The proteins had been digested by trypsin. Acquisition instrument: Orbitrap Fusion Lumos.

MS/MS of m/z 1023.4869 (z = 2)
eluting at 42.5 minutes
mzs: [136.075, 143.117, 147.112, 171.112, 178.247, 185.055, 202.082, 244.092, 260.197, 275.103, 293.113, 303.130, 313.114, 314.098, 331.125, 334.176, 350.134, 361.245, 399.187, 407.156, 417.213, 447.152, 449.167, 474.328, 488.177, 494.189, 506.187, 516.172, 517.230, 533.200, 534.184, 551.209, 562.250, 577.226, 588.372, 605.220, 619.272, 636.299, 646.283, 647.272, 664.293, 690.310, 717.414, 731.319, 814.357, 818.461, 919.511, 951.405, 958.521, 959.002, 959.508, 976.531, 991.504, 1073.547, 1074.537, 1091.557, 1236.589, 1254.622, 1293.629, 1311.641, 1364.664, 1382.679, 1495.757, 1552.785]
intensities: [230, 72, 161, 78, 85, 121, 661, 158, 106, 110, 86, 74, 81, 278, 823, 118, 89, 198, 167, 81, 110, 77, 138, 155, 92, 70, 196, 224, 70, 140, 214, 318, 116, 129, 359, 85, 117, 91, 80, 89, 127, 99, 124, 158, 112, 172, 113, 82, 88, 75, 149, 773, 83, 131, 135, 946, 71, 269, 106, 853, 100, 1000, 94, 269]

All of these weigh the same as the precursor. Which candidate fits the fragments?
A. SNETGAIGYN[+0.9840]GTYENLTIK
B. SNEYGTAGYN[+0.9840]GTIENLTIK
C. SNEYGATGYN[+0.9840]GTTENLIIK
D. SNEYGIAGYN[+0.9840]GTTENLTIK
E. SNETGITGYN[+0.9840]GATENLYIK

Choice D, SNEYGIAGYN[+0.9840]GTTENLTIK. Matches (b and y ions) = 8 for A, 12 for B, 8 for C, 20 for D and 4 for E.

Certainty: 0.99
Annotation: 147.112 = y1 | 260.197 = y2 | 361.245 = y3 | 474.328 = y4 | 588.372 = y5 | 717.414 = y6 | 818.461 = y7 | 919.511 = y8 | 976.531 = y9 | 1091.557 = y10 | 1254.622 = y11 | 1311.641 = y12 | 1382.679 = y13 | 1495.757 = y14 | 1552.785 = y15 | 202.082 = b2 | 331.125 = b3 | 494.189 = b4 | 551.209 = b5 | 664.293 = b6 | 958.521 = y9-H2O | 959.508 = y9-NH3 | 1073.547 = y10-H2O | 1074.537 = y10-NH3 | 1293.629 = y12-H2O | 1364.664 = y13-H2O | 185.055 = b2-NH3 | 313.114 = b3-H2O | 314.098 = b3-NH3 | 533.200 = b5-H2O | 534.184 = b5-NH3 | 646.283 = b6-H2O | 647.272 = b6-NH3 | 303.130 = a3 | 636.299 = a6 | 143.117 = int(GI-CO) | 171.112 = int(GI) | 244.092 = int(NE) | 275.103 = int(EY-H2O) | 293.113 = int(EY) | 334.176 = int(YGI) | 350.134 = int(EYG) | 407.156 = int(NEY) | 136.075 = Imm-Y